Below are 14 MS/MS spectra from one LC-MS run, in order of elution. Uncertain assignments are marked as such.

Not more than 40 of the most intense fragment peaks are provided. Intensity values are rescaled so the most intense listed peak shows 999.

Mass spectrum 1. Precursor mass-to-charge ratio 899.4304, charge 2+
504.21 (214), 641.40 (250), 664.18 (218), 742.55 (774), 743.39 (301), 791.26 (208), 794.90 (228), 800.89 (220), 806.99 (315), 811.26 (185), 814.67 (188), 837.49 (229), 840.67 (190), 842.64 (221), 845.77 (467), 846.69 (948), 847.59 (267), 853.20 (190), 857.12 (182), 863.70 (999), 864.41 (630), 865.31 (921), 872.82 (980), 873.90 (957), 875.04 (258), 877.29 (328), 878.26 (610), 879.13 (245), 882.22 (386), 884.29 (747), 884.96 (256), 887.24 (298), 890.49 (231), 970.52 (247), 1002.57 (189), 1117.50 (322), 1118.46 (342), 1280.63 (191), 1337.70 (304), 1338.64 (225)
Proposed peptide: unknown

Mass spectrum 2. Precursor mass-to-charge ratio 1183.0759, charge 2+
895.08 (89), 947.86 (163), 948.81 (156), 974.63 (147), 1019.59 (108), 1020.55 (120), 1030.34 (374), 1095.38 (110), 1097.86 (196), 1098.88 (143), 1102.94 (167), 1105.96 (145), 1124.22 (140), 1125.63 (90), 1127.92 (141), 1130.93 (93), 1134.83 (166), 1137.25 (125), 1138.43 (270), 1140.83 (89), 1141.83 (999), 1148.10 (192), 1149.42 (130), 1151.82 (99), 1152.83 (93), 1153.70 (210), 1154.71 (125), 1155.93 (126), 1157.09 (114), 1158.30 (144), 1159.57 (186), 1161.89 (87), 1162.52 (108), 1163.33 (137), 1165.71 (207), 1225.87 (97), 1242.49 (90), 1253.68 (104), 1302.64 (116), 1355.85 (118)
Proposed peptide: (+57.02)-LVSDINRAWESLEEAEYQR 0.35; alternatively something unlisted 0.65
Interpreted peaks: 1253.68 y10+

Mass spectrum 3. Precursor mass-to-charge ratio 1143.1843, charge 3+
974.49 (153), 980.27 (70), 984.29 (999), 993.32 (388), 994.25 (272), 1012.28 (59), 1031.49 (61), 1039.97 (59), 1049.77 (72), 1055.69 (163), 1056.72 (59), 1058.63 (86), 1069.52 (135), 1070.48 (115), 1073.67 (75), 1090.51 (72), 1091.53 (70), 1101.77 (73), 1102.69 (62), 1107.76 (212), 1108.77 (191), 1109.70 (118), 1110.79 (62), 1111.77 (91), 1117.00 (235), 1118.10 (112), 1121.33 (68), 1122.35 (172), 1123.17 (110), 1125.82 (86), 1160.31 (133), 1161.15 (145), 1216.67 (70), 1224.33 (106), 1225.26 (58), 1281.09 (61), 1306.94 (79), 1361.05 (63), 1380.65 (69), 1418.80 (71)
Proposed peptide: ESESC(+57.02)DC(+57.02)LQGFQIVH(+57.02)SLGGGTGSGMGTLLMNK 0.20; alternatively (+57.02)-ESESC(+57.02)DC(+57.02)LQGFQIVHSLGGGTGSGMGTLLMNK 0.05; alternatively ESESC(+57.02)DC(+57.02)LQGFQIVHSLGGGTGSGM(+57.02)GTLLMNK 0.05; alternatively something unlisted 0.70
These differ only in where the modification sits.
Interpreted peaks for the leading candidate: 1090.51 y11-H2O+; 1160.31 y23++ or b21++; 1224.33 y24++; 1380.65 y15+

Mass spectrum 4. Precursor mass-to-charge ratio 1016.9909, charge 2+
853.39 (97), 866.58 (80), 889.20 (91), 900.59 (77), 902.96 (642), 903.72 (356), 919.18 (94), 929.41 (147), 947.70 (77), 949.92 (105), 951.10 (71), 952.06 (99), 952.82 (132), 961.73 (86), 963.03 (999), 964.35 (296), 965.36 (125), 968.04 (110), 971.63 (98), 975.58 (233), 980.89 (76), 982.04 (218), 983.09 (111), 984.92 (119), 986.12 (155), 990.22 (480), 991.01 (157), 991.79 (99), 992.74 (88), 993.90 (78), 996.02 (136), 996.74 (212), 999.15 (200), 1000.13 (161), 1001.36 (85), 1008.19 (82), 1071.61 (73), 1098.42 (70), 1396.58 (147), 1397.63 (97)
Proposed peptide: GHYTEGAELIENVMDVVR isolated at M+1 0.20; alternatively MNRGQDRPQPESQPQHK 0.15; alternatively something unlisted 0.65
Interpreted peaks for the leading candidate: 1071.61 b10+; 1396.58 b13-NH3+; 1397.63 b13-NH3+ iso1

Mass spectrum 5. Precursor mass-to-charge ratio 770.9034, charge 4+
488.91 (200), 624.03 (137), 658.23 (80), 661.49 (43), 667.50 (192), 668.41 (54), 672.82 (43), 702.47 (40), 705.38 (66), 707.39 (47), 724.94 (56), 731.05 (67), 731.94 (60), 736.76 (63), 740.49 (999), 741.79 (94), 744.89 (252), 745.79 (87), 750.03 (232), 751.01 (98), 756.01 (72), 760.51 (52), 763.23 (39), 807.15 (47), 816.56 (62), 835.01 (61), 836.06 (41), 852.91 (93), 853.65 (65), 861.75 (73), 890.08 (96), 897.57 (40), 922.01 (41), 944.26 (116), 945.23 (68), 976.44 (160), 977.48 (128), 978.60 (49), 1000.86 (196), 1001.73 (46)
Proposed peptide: (+57.02)-HLEGLSEEAIMELNLPTGIPIVYELDK 0.25; alternatively something unlisted 0.75
Interpreted peaks: 488.91 y8++; 667.50 y5+; 668.41 y5+ iso1; 976.44 y8+

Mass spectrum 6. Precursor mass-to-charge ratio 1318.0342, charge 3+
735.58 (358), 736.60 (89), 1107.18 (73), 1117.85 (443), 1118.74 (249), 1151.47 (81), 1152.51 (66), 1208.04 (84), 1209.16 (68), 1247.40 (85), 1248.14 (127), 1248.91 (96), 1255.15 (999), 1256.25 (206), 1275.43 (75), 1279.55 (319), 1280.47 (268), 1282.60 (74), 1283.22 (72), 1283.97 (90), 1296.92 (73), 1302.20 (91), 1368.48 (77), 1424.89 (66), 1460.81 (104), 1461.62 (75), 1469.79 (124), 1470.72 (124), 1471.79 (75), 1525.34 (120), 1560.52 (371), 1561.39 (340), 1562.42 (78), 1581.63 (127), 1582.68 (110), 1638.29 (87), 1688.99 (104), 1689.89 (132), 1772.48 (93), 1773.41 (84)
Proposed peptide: DGSASGTTLLEALDC(+57.02)ILPPTRPTDKPLRLPLQ(+0.98)DVYK 0.35; alternatively DGSASGTTLLEALDC(+57.02)ILPPTR(+0.98)PTDKPLRLPLQDVYK 0.15; alternatively DGSASGTTLLEALDC(+57.02)ILPPTRPTDKPLRLPLQDVYK isolated at M+1 0.10; alternatively something unlisted 0.40
Interpreted peaks for the leading candidate: 1117.85 y19++; 1208.04 y32+++; 1296.92 b25-H2O++; 1302.20 y22-H2O++; 1460.81 y25++; 1525.34 y26++; 1581.63 y27++; 1638.29 y28++; 1688.99 y29++; 1689.89 a17+; 1772.48 b33++

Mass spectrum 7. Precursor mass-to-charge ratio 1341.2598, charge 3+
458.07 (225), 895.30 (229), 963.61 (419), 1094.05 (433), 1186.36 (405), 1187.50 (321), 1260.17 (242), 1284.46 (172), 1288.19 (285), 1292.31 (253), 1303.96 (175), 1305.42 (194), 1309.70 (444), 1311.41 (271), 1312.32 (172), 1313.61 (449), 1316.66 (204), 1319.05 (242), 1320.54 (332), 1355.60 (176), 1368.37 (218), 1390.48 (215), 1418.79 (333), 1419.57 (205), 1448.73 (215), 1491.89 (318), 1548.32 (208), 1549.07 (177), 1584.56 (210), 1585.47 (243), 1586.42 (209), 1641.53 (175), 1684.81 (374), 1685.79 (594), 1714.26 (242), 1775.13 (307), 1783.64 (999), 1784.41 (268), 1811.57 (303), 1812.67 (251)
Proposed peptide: (+57.02)-ATEVPVSWDSFNNGDC(+57.02)FILDLGNNIYQWC(+57.02)GSGSNK 0.35; alternatively something unlisted 0.65
Interpreted peaks: 458.07 b4+; 895.30 y8+; 963.61 y17++; 1186.36 y10+; 1187.50 y10+ iso1; 1305.42 b23++; 1316.66 y23++; 1390.48 b12+; 1418.79 b25++; 1548.32 y27++; 1584.56 y14+; 1585.47 y14+ iso1; 1641.53 y28++; 1684.81 y29++

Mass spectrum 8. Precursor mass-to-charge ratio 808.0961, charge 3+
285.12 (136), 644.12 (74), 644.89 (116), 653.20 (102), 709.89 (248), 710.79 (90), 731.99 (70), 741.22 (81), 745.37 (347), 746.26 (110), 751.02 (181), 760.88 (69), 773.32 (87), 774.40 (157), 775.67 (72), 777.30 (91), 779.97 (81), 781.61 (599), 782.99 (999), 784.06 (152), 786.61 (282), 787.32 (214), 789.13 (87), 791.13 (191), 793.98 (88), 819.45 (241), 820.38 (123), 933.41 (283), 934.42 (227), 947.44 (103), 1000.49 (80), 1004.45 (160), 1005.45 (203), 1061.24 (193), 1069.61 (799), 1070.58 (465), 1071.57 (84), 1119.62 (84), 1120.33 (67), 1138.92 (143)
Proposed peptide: (+57.02)-GAVPYVQAFDSLLANPVAEYLK 0.40; alternatively something unlisted 0.60
Interpreted peaks: 285.12 b3+; 653.20 b12++; 709.89 b13++; 745.37 b14++; 781.61 y14-H2O++; 819.45 y7+; 820.38 y7+ iso1; 933.41 y8+; 1000.49 b19++; 1004.45 y9+; 1069.61 y19++; 1138.92 b21++

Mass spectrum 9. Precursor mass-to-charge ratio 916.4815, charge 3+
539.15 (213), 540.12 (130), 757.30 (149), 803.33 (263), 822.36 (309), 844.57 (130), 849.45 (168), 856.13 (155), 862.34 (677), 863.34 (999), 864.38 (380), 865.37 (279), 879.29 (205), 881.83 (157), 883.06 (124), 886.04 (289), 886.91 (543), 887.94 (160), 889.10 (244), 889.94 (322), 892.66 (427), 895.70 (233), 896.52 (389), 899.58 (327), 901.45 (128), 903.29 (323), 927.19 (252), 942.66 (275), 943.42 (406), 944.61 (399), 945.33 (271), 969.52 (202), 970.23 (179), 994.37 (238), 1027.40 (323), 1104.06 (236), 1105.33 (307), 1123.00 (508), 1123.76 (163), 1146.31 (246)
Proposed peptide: AQIVFEDLNQELLEELPILYNSR isolated at M+1 0.25; alternatively AQIVFEDLN(+0.98)QELLEELPILYNSR 0.15; alternatively AQIVFEDLNQ(+0.98)ELLEELPILYNSR 0.10; alternatively something unlisted 0.50
Interpreted peaks for the leading candidate: 539.15 y4+; 757.30 b13++; 803.33 b7+; 822.36 b14++; 862.34 y7+; 886.91 b15++; 943.42 b16++

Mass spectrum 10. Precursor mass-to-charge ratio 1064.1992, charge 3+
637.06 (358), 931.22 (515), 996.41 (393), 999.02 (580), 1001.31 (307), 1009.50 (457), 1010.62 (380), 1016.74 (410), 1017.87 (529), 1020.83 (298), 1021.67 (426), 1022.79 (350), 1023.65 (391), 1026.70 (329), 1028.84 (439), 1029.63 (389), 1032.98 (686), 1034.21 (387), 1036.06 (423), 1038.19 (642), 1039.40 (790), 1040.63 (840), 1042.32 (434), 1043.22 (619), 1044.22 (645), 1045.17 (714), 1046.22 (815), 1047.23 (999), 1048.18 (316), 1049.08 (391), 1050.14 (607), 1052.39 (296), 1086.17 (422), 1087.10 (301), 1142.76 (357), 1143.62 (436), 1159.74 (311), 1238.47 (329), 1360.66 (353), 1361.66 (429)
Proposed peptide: DAVALC(+57.02)ELFNWLEQEVPKGGVTEISAADK isolated at M+1 0.60; alternatively something unlisted 0.40
Interpreted peaks: 1020.83 y19-NH3++; 1086.17 y20++; 1159.74 y21++; 1360.66 y24++

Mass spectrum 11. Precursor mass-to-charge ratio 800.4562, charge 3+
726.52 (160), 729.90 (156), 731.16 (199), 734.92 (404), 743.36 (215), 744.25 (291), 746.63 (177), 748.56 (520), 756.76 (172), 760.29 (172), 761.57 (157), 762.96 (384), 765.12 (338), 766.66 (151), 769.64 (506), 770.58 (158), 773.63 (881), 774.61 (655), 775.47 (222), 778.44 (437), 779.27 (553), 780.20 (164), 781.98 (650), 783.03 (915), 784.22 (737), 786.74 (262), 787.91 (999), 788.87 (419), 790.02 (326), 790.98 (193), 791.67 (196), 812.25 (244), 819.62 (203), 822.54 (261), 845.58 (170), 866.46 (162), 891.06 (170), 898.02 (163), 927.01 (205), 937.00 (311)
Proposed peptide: unknown

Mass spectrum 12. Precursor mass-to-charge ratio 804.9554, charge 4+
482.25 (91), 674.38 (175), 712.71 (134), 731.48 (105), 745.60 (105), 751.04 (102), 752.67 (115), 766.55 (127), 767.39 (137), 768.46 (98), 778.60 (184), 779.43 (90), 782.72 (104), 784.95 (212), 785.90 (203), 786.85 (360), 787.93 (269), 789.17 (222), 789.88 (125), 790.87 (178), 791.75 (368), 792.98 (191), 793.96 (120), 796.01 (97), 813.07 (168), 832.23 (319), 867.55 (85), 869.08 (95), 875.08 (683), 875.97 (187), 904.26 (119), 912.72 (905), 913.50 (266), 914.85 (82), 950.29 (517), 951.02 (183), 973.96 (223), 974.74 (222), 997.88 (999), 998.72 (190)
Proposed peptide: LLAALLEDEGGN(+0.98)GRPLLQAAKGLAGAVSELLR 0.35; alternatively something unlisted 0.65
Interpreted peaks: 482.25 b5+; 712.71 y21+++; 791.75 b24+++; 832.23 y25+++; 867.55 b17++ or b27+++; 875.08 y26+++; 904.26 y18++; 912.72 y27+++; 950.29 y28+++; 997.88 y30+++

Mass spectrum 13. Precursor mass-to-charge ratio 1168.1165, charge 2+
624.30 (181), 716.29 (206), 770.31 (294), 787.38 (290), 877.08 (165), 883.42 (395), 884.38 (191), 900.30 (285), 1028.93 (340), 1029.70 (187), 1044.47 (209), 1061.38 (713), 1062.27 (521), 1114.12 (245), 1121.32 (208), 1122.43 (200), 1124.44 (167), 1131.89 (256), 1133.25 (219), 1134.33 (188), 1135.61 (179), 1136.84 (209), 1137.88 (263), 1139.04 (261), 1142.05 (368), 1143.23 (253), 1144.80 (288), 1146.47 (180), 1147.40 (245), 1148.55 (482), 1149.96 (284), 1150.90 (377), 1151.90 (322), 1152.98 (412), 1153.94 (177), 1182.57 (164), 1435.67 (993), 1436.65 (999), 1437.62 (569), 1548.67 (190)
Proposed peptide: (+57.02)-NGFLNLALPFFGFSEPLAAPR 0.30; alternatively something unlisted 0.70
Interpreted peaks: 624.30 y6+; 716.29 b6+; 770.31 b7-NH3+; 787.38 b7+; 883.42 b8-NH3+; 884.38 b8-NH3+ iso1; 900.30 b8+; 1044.47 y10+; 1435.67 y13+; 1436.65 y13+ iso1; 1548.67 y14+

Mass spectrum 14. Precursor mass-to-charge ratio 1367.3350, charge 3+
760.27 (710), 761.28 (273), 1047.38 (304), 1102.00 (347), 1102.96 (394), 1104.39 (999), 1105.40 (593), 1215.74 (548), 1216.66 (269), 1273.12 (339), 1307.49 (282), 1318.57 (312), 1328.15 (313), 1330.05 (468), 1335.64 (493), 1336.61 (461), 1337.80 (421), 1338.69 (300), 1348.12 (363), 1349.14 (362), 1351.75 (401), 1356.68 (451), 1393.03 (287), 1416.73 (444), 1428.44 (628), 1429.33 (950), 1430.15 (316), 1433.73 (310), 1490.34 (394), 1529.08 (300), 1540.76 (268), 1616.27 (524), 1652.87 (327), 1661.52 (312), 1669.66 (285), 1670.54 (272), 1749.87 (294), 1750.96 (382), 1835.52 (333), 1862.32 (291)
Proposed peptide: DYVSQFESSSLGQQLN(+0.98)LNLLENWDTLGSTVSQLQER 0.30; alternatively DYVSQFESSSLGQQLNLNLLENWDTLGSTVSQLQER isolated at M+1 0.20; alternatively DYVSQFESSSLGQQLNLN(+0.98)LLENWDTLGSTVSQLQER 0.15; alternatively DYVSQFESSSLGQQLNLNLLEN(+0.98)WDTLGSTVSQLQER 0.10; alternatively something unlisted 0.25
Interpreted peaks for the leading candidate: 760.27 y6+; 761.28 y6+ iso1; 1047.38 y9+; 1102.00 y19++; 1104.39 y10+; 1105.40 y10+ iso1; 1215.74 y21++; 1273.12 y22++; 1318.57 y12+; 1428.44 b13+; 1429.33 y25++; 1433.73 y13+; 1529.08 y27++; 1616.27 y29++; 1669.66 b15+; 1670.54 b15+ iso1; 1862.32 y33++

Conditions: Proteolysis: trypsin. Precursor fragmentation: CID. Fragment tolerance: 0.5 m/z.